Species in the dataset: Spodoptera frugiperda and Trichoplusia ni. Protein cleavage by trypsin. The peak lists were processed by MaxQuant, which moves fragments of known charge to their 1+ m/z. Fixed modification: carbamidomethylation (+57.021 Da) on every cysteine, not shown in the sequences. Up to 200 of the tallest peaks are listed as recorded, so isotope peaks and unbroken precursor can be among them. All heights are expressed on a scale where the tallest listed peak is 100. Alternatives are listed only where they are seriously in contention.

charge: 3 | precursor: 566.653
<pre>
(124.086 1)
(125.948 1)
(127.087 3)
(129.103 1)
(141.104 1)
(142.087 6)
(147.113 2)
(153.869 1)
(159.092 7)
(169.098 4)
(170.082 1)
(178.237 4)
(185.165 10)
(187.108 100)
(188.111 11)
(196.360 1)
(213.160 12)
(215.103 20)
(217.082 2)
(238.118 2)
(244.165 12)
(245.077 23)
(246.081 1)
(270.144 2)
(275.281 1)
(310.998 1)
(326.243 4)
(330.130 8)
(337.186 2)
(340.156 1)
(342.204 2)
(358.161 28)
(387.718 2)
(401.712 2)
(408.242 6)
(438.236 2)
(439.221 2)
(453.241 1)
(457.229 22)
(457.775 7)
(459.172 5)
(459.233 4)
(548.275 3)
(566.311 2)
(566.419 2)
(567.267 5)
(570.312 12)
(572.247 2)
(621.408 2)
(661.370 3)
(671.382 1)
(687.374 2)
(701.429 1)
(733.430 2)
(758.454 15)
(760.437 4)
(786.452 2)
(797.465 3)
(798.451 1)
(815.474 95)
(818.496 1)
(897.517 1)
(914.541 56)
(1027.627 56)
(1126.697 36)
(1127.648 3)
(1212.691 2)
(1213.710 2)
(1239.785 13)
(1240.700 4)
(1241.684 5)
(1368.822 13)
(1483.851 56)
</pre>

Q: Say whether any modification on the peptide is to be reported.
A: No, none to report.

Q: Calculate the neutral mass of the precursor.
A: 1696.937 Da, where the mass equals 3 times (m/z − 1.00728).

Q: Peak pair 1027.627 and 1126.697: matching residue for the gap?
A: The spacing of 99.070 matches valine (V), whose residue mass is 99.068.

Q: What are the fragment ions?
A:
mz,ion
129.103,y(1)-H2O
147.113,y(1)
185.165,int. IV-CO
187.108,a(2)
188.111,a(2) isotope
213.160,int. IV
215.103,b(2)
217.082,int. DE-CO
244.165,y(2)
245.077,int. DE
246.081,int. DE isotope
326.243,int. IVL
330.130,b(3)
342.204,int. EIV
358.161,int. DEI
408.242,y(8)^2
457.229,int. VDEI
457.775,y(9)^2
459.172,b(4)
701.429,y(6)
733.430,y(14)-H2O^2
758.454,y(7)
797.465,y(8)-H2O
798.451,y(8)-NH3
815.474,y(8)
897.517,y(9)-NH3
914.541,y(9)
1027.627,y(10)
1126.697,y(11)
1239.785,y(12)
1368.822,y(13)
1483.851,y(14)

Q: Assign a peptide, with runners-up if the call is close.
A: DVDEIVLVGGSTRIPK
Confidence: 99%
Close rivals: -